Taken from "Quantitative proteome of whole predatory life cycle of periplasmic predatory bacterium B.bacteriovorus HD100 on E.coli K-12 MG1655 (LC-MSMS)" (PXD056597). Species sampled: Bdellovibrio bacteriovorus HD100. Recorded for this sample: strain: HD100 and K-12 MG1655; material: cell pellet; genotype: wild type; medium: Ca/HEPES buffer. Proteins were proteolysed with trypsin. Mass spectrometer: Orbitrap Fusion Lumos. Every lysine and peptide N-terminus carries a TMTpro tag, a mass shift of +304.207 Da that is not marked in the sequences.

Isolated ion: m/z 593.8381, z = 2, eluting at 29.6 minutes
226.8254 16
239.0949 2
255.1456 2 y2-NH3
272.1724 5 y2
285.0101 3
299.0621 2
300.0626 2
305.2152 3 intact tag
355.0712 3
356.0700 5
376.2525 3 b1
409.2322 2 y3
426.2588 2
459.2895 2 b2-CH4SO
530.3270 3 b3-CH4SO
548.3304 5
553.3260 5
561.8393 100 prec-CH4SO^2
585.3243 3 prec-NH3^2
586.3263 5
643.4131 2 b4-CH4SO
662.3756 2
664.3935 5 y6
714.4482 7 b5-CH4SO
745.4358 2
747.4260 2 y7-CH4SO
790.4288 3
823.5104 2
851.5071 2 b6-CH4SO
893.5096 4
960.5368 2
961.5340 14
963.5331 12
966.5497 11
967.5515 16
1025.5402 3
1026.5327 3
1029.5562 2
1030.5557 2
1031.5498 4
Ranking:
1. AM[+15.9949]AIAHPR, uncertain, 45%
2. AM[+15.9949]ALAHPR, uncertain, 45%
These differ only by I and L, which have the same mass.
Precursor neutral mass: 1185.662 Da